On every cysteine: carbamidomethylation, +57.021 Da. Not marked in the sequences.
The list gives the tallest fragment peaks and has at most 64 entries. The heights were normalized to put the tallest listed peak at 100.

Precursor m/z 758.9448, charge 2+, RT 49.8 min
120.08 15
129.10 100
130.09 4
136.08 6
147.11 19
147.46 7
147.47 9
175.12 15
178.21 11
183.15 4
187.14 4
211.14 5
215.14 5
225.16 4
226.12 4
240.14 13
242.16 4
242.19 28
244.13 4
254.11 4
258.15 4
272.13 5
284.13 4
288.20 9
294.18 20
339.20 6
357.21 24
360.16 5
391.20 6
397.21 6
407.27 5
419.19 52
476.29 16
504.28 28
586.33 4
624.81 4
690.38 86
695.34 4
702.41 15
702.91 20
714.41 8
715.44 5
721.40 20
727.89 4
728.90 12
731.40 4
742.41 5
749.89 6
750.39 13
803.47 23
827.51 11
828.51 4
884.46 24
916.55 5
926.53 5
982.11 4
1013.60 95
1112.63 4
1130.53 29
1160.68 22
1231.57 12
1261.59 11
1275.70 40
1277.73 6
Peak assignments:
y1 +K	147.11
y2 +F	294.18
y3 +I	407.27
y6 +PGE	690.38
y7 +L	803.47
y8 +I	916.55
y9 +P	1013.60
y10 +F	1160.68
y11 +D	1275.70
y12^2 +K	702.41
b2 +LK	242.19
b3 +D	357.21
b4 +F	504.28
b6 +PI	714.41
b7 +L	827.51
y1-H2O	129.10
y1-NH3	130.09
b2-NH3	225.16
b3-H2O	339.20
a4	476.29
int. PI-CO	183.15
int. PI	211.14
int. KD	244.13
int. PGE	284.13
int. DFP	360.16
int. KDF	391.20
int. LPGE	397.21
imm F	120.08
y12^2 isotope	702.91
b7 isotope	828.51
Possible sequences:
  LKDFPILPGEIFK, very strong, 99%
Modified residues: none | Monoisotopic mass: 1515.8701 Da | Mass error: +3.3 ppm | Explained intensity: 66% | Backbone bonds with an ion: 10 of 12 | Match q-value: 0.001 | Precursor neutral mass: 1515.875 Da | Termini: one end was not made by the enzyme

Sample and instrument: Recorded for this sample: run type: standard; material: synthetic tryptic peptide pool. Spectra from Orbitrap Fusion ETD, fragmentation method HCD. The peptides are synthetic standards.